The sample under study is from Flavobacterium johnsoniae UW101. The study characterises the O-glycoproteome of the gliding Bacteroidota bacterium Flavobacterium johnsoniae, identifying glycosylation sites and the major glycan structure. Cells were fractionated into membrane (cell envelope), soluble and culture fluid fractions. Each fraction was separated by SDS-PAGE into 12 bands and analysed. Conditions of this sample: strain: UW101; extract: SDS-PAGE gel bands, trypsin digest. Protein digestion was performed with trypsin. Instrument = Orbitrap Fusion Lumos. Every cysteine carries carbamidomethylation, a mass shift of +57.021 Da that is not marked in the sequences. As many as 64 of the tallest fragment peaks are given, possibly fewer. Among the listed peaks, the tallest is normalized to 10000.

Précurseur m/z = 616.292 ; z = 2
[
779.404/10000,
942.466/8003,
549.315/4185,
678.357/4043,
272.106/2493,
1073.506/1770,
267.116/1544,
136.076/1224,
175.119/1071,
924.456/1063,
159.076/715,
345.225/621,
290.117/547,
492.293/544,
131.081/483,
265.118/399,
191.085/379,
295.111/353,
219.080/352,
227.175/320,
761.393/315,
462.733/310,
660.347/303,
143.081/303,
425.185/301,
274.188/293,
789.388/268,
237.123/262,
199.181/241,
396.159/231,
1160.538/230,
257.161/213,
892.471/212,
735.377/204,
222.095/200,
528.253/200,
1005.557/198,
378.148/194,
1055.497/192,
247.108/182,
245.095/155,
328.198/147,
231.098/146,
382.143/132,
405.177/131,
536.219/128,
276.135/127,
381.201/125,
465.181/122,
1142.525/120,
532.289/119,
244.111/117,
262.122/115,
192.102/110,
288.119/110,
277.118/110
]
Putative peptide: ASMYTEGFAVR, probability 0.99
PTMs: none
Molecular formula: C54H82N14O17S
Protein: RemA (remA, A5FLS4)
Location: 410-420
Protein's organism: Flavobacterium johnsoniae
Neutral mass: 1230.569 Da
Order not fixed by the main ion series: none
Identified fragments:
  131.08 a2
  136.08 imm. Y
  159.08 b2
  175.12 y1
  191.09 SM-28 internal
  219.08 SM internal
  231.10 TE internal
  237.12 YT-28 internal
  247.11 YT-18 internal
  257.16 y2-17
  262.12 a3
  265.12 YT internal
  267.12 MY-28 internal
  272.11 b3-18
  274.19 y2
  276.14 GFA internal
  288.12 TEG internal
  290.12 b3
  295.11 MY internal
  328.20 y3-17
  345.23 y3
  378.15 MYT-18 internal
  381.20 y7-18^2
  382.14 SMY internal
  396.16 MYT internal
  405.18 EGFA internal
  462.73 y8-18^2
  492.29 y4
  528.25 y9-18^2
  532.29 y5-17
  536.22 b5-18
  549.32 y5
  660.35 y6-18
  678.36 y6
  761.39 y7-18
  779.40 y7
  924.46 y8-18
  942.47 y8
  1055.50 y9-18
  1073.51 y9
  1142.53 y10-18
  1160.54 y10